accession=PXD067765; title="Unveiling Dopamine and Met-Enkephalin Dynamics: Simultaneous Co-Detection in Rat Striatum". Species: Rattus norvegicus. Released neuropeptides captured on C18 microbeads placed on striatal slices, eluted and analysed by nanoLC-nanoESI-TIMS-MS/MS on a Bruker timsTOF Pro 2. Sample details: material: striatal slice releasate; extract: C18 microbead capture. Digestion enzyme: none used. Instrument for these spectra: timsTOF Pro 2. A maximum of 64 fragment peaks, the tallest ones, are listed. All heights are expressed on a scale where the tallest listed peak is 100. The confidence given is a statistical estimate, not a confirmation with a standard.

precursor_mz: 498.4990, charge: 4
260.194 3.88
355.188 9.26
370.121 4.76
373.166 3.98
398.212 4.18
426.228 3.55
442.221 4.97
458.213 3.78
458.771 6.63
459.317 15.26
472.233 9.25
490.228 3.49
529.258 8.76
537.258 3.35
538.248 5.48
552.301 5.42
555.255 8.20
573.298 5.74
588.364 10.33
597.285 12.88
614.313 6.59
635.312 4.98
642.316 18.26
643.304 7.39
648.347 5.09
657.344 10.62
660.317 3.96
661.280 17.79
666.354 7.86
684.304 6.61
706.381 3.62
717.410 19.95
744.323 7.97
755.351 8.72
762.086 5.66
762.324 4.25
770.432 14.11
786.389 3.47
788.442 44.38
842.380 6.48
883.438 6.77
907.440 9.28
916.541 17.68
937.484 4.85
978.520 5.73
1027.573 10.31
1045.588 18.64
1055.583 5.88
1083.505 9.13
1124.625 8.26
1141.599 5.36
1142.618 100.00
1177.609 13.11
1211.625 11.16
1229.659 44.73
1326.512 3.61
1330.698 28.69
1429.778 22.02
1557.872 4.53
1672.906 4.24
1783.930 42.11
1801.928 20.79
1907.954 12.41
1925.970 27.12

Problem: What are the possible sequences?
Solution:
1. [+42.0106]-M[+15.9949]EDKVTSPEKAEEAKLK	99%

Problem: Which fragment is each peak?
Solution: {"y2": 260.194, "internal PEK": 355.188, "b3-64": 370.121, "internal EDK": 373.166, "internal PEKA": 426.228, "internal SPEK": 442.221, "internal EKAE": 458.213, "y8^2+": 458.771, "y4": 459.317, "internal EDKV": 472.233, "y5": 588.364, "b5-64": 597.285, "y12-17^2+": 657.344, "b5": 661.280, "internal PEKAEE": 684.304, "y13-18^2+": 706.381, "y6": 717.410, "b6-18": 744.323, "b6": 762.324, "y7-18": 770.432, "y7": 788.442, "y8": 916.541, "y9-18": 1027.573, "y9": 1045.588, "y10-18": 1124.625, "y10": 1142.618, "y11-18": 1211.625, "y11": 1229.659, "y12": 1330.698, "y13": 1429.778, "y14": 1557.872, "y15": 1672.906, "y16-18": 1783.930, "y16": 1801.928}